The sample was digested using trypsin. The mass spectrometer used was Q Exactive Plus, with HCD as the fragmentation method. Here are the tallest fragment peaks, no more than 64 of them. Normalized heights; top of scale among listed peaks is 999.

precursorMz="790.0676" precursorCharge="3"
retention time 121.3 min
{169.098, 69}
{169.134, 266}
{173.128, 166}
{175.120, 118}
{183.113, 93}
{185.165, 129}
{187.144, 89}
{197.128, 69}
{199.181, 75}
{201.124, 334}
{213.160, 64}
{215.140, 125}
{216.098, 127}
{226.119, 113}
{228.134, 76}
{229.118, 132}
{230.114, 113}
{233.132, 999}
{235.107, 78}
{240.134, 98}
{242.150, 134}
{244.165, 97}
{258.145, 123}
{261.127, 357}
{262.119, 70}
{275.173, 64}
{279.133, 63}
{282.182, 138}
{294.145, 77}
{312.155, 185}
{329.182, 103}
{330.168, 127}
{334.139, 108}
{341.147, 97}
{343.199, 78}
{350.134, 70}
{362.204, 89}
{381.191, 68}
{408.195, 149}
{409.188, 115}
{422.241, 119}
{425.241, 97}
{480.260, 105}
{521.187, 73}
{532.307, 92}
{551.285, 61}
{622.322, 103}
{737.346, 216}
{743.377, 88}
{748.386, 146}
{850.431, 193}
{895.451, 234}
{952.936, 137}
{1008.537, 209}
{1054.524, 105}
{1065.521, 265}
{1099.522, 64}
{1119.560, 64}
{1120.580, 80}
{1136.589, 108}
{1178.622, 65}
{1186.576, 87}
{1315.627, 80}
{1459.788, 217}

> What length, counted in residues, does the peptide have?
Its length is 20 residues.

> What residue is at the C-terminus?
K, lysine.

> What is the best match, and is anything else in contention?
1. M(ox)IFEDEKPALLSQIDAEFQK | firm, 99%

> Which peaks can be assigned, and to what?
197.128 b2-64; 233.132 a2; 258.145 y2-17; 261.127 b2; 275.173 y2; 282.182 int. PAL; 329.182 int. LSQ; 408.195 b3; 422.241 y3; 521.187 int. FEDE; 551.285 y4; 622.322 y5; 737.346 y6; 850.431 y7; 1054.524 y18^2+; 1065.521 y9; 1178.622 y10; 1459.788 y13

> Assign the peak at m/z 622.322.
It is y5 at m/z 622.322: the last 5 residues (AEFQK), charge 1+.

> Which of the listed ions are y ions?
y2, y3, y4, y5, y6, y7, y9, y10, y13 and y18.

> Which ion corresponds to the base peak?
The signal at m/z 233.132 is annotated a2: the first 2 residues (MI), charge 1+, minus CO.